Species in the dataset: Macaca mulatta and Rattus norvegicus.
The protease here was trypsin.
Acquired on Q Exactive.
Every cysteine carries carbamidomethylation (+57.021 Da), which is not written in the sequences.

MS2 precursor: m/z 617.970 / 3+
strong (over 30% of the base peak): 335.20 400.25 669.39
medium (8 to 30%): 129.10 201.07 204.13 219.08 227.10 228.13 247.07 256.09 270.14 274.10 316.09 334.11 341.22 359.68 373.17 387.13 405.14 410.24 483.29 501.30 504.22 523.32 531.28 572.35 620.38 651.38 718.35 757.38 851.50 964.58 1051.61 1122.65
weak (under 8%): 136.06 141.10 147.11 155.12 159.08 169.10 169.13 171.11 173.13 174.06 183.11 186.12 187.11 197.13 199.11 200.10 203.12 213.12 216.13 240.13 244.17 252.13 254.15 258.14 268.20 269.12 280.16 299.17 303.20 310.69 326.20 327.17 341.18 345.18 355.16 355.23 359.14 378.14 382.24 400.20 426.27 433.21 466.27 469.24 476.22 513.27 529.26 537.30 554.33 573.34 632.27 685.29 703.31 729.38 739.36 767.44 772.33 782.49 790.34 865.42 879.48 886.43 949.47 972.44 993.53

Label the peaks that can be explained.
- y(1) +K, 147.11
- y(2) +G, 204.13
- y(3) +V, 303.20
- y(4) +P, 400.25
- y(5) +T, 501.30
- y(6) +A, 572.35
- y(7) +P, 669.39
- y(7)++, 335.20
- y(9) +S(ph)L, 949.47
- b(2) +MD, 247.07
- b(3) +S, 334.11
- b(4) +A, 405.14
- b(5) +V, 504.22
- b(6) +Q, 632.27
- b(7) +A, 703.31
- b(8) +S, 790.34
- y(1)-H2O, 129.10
- y(2)-H2O, 186.12
- y(2)-NH3, 187.11
- y(4)-H2O, 382.24
- y(5)-H2O, 483.29
- y(6)-H2O, 554.33
- y(7)-H2O, 651.38
- y(7)-H2O++, 326.20
- y(9)-H3PO4, 851.50
- y(10)-H3PO4, 964.58
- y(11)-H3PO4, 1051.61
- y(12)-H3PO4, 1122.65
- b(3)-H2O, 316.09
- b(4)-H2O, 387.13
- b(7)-H2O, 685.29
- b(8)-H2O, 772.33
- b(10)-H3PO4, 972.44
- a(2), 219.08
- a(5), 476.22
- internal PA-CO, 141.10
- internal SA, 159.08
- internal PA, 169.10
- internal PV-CO, 169.13
- internal AV, 171.11
- internal PV, 197.13
- internal TP, 199.11
- internal QA, 200.10
- internal VQ, 228.13
- internal SAV-H2O, 240.13
- internal PAT-H2O, 252.13
- internal PVG, 254.15
- internal DSA-H2O, 256.09
- internal SAV, 258.14
- internal PAT, 270.14
- internal DSA, 274.10
- internal AVQ, 299.17
- internal DSAV, 373.17
- internal S(ph)LP, 378.14
- internal PATPV, 466.27

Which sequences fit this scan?
MDSAVQASLS(ph)LPATPVGK
Conf.: 99%

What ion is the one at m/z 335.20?
The signal at m/z 335.20 corresponds to y(7)++, namely the last 7 residues (PATPVGK), charge 2+.